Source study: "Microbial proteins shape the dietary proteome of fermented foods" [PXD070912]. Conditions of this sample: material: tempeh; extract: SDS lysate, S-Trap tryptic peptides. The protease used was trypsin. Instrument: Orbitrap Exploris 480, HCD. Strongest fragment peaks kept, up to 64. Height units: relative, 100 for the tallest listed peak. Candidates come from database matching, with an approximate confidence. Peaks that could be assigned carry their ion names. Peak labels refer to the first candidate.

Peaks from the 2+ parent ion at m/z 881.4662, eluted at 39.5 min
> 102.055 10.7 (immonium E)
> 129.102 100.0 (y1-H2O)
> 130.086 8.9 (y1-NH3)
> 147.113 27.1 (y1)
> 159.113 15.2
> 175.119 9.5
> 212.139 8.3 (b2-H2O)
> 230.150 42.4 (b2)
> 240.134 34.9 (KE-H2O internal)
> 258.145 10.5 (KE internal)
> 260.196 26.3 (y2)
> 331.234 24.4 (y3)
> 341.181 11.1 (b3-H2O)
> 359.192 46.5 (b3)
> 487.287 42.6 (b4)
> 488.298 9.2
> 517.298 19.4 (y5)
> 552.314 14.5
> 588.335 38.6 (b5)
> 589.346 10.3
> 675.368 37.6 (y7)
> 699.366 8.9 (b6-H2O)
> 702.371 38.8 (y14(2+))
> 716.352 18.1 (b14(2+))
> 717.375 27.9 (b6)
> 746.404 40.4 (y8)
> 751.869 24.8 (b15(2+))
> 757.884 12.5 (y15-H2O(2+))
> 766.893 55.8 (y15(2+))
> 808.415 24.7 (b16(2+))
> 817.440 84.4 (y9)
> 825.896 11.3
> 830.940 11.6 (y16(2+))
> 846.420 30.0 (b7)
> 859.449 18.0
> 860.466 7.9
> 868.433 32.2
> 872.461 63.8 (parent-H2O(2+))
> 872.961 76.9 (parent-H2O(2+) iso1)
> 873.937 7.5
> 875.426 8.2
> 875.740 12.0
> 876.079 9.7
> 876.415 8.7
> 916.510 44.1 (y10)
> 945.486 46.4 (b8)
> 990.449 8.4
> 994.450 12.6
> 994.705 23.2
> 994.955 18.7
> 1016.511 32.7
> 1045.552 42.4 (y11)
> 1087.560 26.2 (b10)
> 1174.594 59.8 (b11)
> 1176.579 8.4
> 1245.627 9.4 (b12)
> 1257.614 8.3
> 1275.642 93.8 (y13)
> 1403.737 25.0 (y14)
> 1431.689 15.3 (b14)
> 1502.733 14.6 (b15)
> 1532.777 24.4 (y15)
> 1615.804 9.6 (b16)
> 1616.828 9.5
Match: TKEKTEEVAASAGEALK
Match confidence: confident, 99%
Runners-up: none close
Elemental formula: C74H128N20O29
Monoisotopic mass: 1760.9156 Da
Precursor mass error: +1.3 ppm
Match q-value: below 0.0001
Precursor neutral mass: 1760.918 Da
Residues whose order the peaks leave open: G13-E14